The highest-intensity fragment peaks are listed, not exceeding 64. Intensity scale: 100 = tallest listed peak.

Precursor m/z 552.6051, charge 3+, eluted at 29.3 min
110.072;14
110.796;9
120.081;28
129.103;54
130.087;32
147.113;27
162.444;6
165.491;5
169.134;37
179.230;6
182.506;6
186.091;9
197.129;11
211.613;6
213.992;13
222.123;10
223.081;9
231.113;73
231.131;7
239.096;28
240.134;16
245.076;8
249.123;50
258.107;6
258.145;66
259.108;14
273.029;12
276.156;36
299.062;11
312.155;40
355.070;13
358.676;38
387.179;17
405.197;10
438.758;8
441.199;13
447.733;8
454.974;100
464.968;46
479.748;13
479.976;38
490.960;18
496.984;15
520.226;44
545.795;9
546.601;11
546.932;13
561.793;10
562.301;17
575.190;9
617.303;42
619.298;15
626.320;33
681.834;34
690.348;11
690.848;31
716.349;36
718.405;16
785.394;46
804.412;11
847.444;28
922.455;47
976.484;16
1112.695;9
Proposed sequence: EFQELRHPVDEEK
Certainty: high, 99%
PTMs: none
Elemental formula: C72H110N20O25
Calculated mass: 1654.7951 Da
Precursor error: -1.0 ppm
Matched intensity: 54%
Precursor neutral mass: 1654.793 Da
Stretches of unproven order: E1-F2, Q3-E4, L5-H7
What each peak is: 110.072 = imm(H), 120.081 = imm(F), 129.103 = y1-H2O, 130.087 = y1-NH3, 147.113 = y1, 169.134 = int PV-CO, 197.129 = int PV, 245.076 = int DE, 249.123 = a2, 258.107 = int QE, 258.145 = y2-H2O, 259.108 = b2-H2O, 276.156 = y2, 312.155 = int PVD, 358.676 = y6++, 405.197 = y3, 441.199 = int PVDE, 520.226 = y4, 546.601 = p-H2O+++, 546.932 = p-NH3+++, 561.793 = y9++, 617.303 = b10-H2O++, 619.298 = y5, 681.834 = b11-H2O++, 690.348 = y11++, 716.349 = y6, 785.394 = b6-H2O, 922.455 = b7-H2O

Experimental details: Sample from Homo sapiens. Digested with trypsin. Which fragmentation method? HCD.